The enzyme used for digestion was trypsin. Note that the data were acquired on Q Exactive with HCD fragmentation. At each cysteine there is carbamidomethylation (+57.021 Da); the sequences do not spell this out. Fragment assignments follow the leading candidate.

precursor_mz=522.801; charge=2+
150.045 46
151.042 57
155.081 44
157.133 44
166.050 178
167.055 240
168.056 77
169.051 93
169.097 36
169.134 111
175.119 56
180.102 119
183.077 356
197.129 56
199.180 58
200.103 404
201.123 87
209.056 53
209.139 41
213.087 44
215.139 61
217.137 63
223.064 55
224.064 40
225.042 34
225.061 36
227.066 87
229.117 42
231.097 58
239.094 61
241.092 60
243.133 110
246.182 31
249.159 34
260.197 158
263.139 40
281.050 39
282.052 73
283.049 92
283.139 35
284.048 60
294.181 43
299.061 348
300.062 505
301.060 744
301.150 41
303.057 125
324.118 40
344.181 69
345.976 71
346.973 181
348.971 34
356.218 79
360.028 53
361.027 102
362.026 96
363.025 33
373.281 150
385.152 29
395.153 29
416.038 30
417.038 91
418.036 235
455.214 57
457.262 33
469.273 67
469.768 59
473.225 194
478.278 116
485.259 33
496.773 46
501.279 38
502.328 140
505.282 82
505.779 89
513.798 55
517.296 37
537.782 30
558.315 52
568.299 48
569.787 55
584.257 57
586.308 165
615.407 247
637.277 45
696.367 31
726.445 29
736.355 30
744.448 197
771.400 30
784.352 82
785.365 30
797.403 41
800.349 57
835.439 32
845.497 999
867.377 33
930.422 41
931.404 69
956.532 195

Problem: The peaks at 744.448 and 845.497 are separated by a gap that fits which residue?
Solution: Peak-to-peak difference 101.049; matches threonine (T), residue mass 101.048.

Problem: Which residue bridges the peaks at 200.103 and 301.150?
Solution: A residue mass of 101.048, that of threonine (T), matches the observed gap of 101.047.

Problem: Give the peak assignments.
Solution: y2 at 260.20 | y3 at 373.28 | y4 at 502.33 | y5 at 615.41 | y6 at 744.45 | y7 at 845.50 | b2 at 200.10 | b3 at 301.15 | y6-H2O at 726.45 | y8-NH3 at 956.53 | y8-H2O^2+ at 478.28 | b2-NH3 at 183.08 | b3-H2O at 283.14 | prec-H2O^2+ at 513.80 | int(TEL) at 344.18 | int(LEL) at 356.22 | int(TELE) at 473.23 | int(ELEL) at 485.26

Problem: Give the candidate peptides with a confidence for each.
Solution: AQTELELLK
Assignment confidence: 0.99

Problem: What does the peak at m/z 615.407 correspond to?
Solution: m/z 615.407, ion y5, the last 5 residues (LELLK), charge 1+.

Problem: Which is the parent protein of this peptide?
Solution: Probable DNA double-strand break repair Rad50 ATPase (rad50, O67124), residues 604 to 612.

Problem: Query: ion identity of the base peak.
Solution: You are looking at y7 at m/z 845.497, which corresponds to the last 7 residues (TELELLK), charge 1+.